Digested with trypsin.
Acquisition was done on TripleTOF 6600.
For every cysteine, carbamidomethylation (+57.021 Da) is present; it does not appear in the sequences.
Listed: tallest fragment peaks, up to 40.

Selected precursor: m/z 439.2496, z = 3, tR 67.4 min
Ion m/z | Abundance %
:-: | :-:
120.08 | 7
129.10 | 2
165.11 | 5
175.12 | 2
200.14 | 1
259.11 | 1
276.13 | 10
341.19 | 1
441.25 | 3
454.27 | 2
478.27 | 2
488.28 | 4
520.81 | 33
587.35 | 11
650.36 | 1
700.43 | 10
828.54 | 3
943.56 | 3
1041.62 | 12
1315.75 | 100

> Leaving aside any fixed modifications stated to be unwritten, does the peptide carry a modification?
No, none.

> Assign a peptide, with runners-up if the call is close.
FQPDKLVDVVR (prob. 0.99)

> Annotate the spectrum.
imm. F = 120.08; y1 = 175.12; b2-NH3 = 259.11; b2 = 276.13; internal PDKL = 454.27; y4 = 488.28; y9^2+ = 520.81; y5 = 587.35; y6 = 700.43; y7 = 828.54; y8 = 943.56

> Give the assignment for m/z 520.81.
m/z 520.81 is identified as y9^2+, representing the last 9 residues (PDKLVDVVR), charge 2+.

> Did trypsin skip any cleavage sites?
missed=1; after K5.

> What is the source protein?
Chemotaxis protein CheV (cheV_1, A0A5E6MMT5), residues 291 to 301 (not unique: other genes encoding it, 25).